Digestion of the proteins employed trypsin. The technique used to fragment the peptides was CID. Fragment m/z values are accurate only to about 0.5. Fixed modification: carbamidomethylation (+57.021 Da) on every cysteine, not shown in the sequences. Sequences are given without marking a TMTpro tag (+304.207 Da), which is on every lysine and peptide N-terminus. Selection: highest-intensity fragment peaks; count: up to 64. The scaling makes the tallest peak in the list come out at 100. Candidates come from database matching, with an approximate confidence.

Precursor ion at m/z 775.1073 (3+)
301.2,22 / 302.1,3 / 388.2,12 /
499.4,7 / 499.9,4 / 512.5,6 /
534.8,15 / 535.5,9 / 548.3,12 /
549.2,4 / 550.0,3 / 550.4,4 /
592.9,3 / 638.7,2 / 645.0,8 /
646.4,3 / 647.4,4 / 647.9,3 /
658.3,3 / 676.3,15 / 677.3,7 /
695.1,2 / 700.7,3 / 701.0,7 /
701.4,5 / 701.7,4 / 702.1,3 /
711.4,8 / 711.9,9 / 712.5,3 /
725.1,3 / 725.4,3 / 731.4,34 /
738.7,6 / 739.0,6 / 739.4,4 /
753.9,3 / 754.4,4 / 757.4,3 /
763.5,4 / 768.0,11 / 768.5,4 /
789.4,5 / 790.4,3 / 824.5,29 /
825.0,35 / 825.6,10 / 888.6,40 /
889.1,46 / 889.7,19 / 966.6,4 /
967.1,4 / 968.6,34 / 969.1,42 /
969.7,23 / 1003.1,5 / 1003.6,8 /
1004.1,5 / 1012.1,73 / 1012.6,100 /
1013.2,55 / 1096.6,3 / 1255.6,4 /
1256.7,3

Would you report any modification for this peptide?
No, none.

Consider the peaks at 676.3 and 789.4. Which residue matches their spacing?
The step is 113.1; leucine or isoleucine (L/I) has residue mass 113.1 and matches it.

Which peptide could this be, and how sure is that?
KLFAPQQILQCSPAN (0.99)

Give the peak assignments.
- y(3) +PAN, 301.2
- y(4) +S, 388.2
- y(5) +C, 548.3
- y(6) +Q, 676.3
- y(7) +L, 789.4
- y(11), 1255.6
- b(4)(2+), 534.8
- b(7)(2+) +PQQ, 711.9
- b(8)(2+) +I, 768.0
- b(9)(2+) +L, 825.0
- b(10)(2+) +Q, 888.6
- b(11)(2+) +C, 969.1
- b(12)(2+) +S, 1012.1
- y(6)-H2O, 658.3
- y(5) 13C, 549.2
- y(6) 13C, 677.3
- y(7) 13C, 790.4
- y(11) 13C, 1256.7

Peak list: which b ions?
b4, b7, b8, b9, b10, b11 and b12.

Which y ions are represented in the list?
y3, y4, y5, y6, y7 and y11.